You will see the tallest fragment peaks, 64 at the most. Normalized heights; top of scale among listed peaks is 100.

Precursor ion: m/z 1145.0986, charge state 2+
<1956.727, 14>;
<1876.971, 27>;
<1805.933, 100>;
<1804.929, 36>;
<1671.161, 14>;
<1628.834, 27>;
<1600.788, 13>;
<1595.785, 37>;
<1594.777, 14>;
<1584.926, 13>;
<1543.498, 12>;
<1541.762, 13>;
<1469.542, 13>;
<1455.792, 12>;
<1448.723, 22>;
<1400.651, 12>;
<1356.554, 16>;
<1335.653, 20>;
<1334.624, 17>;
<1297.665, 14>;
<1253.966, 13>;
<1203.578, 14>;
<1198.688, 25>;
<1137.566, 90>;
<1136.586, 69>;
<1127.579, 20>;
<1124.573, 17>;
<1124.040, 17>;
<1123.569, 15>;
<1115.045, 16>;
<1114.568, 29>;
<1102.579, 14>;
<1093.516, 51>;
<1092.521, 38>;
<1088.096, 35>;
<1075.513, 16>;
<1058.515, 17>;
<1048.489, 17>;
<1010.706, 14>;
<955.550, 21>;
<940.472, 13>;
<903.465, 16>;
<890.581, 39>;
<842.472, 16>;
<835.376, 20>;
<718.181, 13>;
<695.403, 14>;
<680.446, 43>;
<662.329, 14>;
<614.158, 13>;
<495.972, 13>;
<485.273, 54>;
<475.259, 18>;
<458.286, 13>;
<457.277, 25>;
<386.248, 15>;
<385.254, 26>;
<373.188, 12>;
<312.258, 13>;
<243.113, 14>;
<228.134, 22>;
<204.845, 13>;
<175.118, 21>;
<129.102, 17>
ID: DKGIAPIFLLEGSLAC[Carbamidomethyl]EGGSVR
Certainty: very likely, 90%
Other possibilities: none found
Mods: carbamidomethylation on C16
Formula: C100H165N27O32S
Calculated mass: 2288.1835 Da
Precursor mass error: -0.4 ppm
Matched intensity: 28%
Ion assignments: precursor-NH3^2 1136.586, b5 485.273, y11 13C 1093.516, y11 1092.521, y17 1804.929, a5 457.277, y1 175.118, b9 955.550, y8 835.376, y5 475.259, y13 1334.624, b8 842.472, y15 1594.777, b7 695.403

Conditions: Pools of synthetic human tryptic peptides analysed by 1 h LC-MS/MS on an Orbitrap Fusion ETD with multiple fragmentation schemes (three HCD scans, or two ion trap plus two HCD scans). The sample: run type: standard. Fragmentation used: HCD. These are synthetic peptides, not a digest.